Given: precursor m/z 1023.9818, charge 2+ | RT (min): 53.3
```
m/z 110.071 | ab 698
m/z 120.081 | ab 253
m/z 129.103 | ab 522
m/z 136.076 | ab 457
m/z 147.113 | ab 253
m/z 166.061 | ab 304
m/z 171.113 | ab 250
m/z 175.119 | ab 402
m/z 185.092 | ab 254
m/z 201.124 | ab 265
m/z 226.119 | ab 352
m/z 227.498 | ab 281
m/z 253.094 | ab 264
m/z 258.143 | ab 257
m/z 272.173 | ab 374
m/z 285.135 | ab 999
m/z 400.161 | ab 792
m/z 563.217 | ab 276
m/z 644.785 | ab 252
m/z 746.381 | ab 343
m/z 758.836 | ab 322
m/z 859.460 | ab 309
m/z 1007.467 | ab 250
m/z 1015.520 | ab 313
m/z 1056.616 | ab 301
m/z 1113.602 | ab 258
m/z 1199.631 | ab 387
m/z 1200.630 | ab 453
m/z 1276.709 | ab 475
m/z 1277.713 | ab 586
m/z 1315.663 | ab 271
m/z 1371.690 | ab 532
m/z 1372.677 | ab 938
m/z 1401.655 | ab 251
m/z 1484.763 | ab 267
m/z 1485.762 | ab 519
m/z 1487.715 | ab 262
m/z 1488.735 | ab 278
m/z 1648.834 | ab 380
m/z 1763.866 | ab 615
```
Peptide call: FHDYLGDSWGILFSHPR
Confidence: 90%
Modified residues: none | Molecular formula: C97H131N25O25 | Calculated monoisotopic mass: 2045.9748 Da | Cleavages seen: 7 of 16 | Organism: Bos taurus | Order not fixed by the main ion series: F1-H2, G6-D7, S8-H15
Fragment matches:
b2	285.135
b3	400.161
imm. H	110.071
y12	1371.690
imm. Y	136.076
y10 isotope	1200.630
y1	175.119
y10	1199.631
y2	272.173
y13	1484.763
imm. F	120.081

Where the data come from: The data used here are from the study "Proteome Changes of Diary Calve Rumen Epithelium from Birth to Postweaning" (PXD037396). Sample source (organism): Bos taurus. Sample details: strain: Holstein; material: rumen epithelium. Digested with trypsin. Precursors were fragmented using HCD; instrument: Q Exactive HF.